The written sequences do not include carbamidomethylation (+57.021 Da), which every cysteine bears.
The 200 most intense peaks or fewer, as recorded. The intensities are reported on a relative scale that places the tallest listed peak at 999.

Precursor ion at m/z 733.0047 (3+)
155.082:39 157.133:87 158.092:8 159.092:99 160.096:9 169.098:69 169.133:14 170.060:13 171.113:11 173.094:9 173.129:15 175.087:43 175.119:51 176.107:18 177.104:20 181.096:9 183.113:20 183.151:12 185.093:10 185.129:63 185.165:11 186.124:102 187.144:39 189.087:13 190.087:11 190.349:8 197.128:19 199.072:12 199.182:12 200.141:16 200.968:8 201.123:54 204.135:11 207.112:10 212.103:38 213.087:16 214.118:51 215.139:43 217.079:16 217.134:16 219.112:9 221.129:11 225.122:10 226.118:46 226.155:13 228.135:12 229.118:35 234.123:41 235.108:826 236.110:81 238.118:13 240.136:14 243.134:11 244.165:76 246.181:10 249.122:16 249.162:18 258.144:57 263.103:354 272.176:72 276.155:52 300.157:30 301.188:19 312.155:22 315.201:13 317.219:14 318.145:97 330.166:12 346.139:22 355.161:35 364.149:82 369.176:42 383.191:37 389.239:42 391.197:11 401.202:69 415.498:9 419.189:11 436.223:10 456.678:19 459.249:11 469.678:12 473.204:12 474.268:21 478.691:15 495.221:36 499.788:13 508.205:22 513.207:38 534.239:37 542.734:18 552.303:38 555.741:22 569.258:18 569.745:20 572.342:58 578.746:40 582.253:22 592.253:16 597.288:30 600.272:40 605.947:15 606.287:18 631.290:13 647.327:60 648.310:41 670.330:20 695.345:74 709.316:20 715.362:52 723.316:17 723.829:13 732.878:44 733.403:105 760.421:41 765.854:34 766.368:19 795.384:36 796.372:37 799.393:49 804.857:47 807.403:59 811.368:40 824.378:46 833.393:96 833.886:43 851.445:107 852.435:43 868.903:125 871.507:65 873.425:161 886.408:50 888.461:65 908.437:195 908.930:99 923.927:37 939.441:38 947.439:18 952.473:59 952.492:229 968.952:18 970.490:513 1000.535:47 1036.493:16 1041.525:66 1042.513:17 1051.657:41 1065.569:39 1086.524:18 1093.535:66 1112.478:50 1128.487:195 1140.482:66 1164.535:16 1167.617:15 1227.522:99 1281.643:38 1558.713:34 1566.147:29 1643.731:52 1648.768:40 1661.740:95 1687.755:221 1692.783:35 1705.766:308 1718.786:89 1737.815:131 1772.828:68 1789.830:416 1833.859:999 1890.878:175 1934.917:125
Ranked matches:
1. DFTPAGEVSTIAPGTYYLEK with a calcium ion in place of two protons (+37.947 Da) (unlocalised): 90%
Precursor neutral mass: 2195.992 Da
Annotated peaks: 155.082 -> int. PG, 157.133 -> int. IA-28, 169.098 -> int. PA, 185.129 -> int. IA, 187.144 -> int. TI-28, 189.087 -> int. ST, 197.128 -> int. TI-18, 215.139 -> int. TI, 221.129 -> int. FT-28, 225.122 -> int. LE-18, 226.118 -> int. PAG, 235.108 -> a2, 236.110 -> a2 iso1, 243.134 -> int. LE, 249.122 -> int. FT, 258.144 -> y2-18, 263.103 -> b2, 276.155 -> y2, 346.139 -> b3-18, 364.149 -> b3, 389.239 -> y3, 419.189 -> int. PGTY, 552.303 -> y4, 569.258 -> int. YYLE, 582.253 -> int. PGTYY, 715.362 -> y5, 796.372 -> y14-17^2+, 799.393 -> y6-17, 824.378 -> y15-18^2+, 833.393 -> y15^2+, 868.903 -> y16^2+, 873.425 -> y7, 908.437 -> y17-18^2+, 952.473 -> y8-18, 970.490 -> y8, 1041.525 -> y9, 1227.522 -> b12, 1718.786 -> y16-18, 1833.859 -> y17, 1934.917 -> y18

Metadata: Sample: Verticillium dahliae JR2. Conditions of this sample: strain: JR2; material: mycelium; medium: simulated xylem medium; time: 2 days; extract: GFP pull-down eluate. Protein cleavage by trypsin. The experiment used Q Exactive HF as its mass spectrometer. The peak lists were processed by MaxQuant, which moves fragments of known charge to their 1+ m/z.